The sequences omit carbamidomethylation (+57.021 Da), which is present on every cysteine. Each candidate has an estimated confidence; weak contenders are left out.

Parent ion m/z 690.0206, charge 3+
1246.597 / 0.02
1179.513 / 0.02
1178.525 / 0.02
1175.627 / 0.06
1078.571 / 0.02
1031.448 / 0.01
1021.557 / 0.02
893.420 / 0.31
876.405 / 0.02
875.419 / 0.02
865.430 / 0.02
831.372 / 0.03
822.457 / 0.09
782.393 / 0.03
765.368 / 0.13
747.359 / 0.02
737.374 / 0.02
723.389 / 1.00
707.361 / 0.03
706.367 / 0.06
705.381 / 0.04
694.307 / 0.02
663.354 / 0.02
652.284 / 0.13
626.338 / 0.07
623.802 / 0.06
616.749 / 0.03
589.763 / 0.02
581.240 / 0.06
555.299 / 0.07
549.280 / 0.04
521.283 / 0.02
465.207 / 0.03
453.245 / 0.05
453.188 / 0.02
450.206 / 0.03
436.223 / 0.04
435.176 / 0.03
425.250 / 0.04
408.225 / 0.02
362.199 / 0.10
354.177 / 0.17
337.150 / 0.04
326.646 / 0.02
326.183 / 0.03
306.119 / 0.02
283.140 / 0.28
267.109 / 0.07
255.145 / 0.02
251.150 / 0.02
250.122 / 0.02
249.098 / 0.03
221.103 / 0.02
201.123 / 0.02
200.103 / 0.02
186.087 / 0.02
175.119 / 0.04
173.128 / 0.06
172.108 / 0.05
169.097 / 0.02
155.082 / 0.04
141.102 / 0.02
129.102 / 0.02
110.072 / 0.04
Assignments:
y1 +R 175.119
y5 555.299
y6 +A 626.338
y7 +P 723.389
y7^2 362.199
y8 +V 822.457
y10 +QA 1021.557
y11 +G 1078.571
y12 +P 1175.627
b2 +HE 267.109
b3 +W 453.188
b5 +QA 652.284
b5^2 326.646
b6 +L 765.368
b7 +Q 893.420
b11 1246.597
b11^2 623.802
y7-18 705.381
y7-17 706.367
b2-18 249.098
b3-18 435.176
b6-18 747.359
b7-18 875.419
b7-17 876.405
a6 737.374
a7 865.430
int(PA-28) 141.102
int(PG) 155.082
int(PA) 169.097
int(QA-28) 172.108
int(GQ) 186.087
int(QA) 200.103
int(QPG) 283.140
int(PGQA) 354.177
int(PGQAV) 453.245
int(PAGSHV) 549.280
H immonium 110.072
Match: HEWQALQPGQAVPAGSHVR [99%]
Modified residues: none
Molecular formula: C91H138N30O26
Calculated monoisotopic mass: 2067.0399 Da
Precursor mass error: +0.1 ppm
Matched intensity: 82%
Protein: Nucleotide exchange factor SIL1 (SIL1, Q9H173)
Organism: Homo sapiens
Stretches of unproven order: H1-E2, Q4-A5, Q10-A11, G15-V18

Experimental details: This one is from Homo sapiens. Fragmentation = HCD.